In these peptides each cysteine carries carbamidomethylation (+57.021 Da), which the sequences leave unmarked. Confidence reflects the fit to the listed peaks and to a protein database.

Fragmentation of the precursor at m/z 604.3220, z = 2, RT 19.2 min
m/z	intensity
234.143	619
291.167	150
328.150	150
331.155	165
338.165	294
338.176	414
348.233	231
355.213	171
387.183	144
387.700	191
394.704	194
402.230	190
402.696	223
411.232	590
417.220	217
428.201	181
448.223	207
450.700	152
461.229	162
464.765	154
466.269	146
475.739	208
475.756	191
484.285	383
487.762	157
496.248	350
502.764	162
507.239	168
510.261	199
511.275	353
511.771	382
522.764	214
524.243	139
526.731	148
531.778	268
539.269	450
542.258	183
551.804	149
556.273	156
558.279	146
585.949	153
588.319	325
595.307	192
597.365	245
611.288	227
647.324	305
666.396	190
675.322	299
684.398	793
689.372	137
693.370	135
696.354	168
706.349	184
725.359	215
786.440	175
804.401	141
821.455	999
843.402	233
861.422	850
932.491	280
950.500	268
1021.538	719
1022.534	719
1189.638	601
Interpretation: SVAEHSLHLSK
Certainty: 99%
Modified residues: none | Molecular formula: C52H86N16O17 | Calculated mass: 1206.6357 Da | Precursor error: -5.2 ppm | Cleavages seen: 8 of 10 | From protein: Peroxiredoxin-4 (PRDX4, Q9BGI2) | Cleavage: one end was not made by the enzyme
Identified fragments: 234.14 (y2), 387.18 (b4), 402.23 (y7-H2O^2), 411.23 (y7^2), 466.27 (y4-H2O), 475.76 (y8^2), 484.29 (y4), 487.76 (b9^2), 496.25 (a5), 502.76 (y9-NH3^2), 511.28 (y9^2), 524.24 (b5), 551.80 (y10-H2O^2), 595.31 (precursor-H2O^2), 597.37 (y5), 611.29 (b6), 666.40 (y6-H2O), 684.40 (y6), 706.35 (b7-H2O), 821.46 (y7), 843.40 (b8-H2O), 861.42 (b8), 932.49 (y8-H2O), 950.50 (y8), 1021.54 (y9), 1022.53 (y9+i)

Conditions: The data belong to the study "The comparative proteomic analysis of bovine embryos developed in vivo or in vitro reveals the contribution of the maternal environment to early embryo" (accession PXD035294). Origin (species): Bos taurus. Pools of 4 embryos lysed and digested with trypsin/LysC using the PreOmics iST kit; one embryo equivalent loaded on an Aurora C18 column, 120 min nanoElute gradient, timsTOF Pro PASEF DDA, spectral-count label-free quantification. Peptides were generated by digestion with trypsin. Instrument | timsTOF.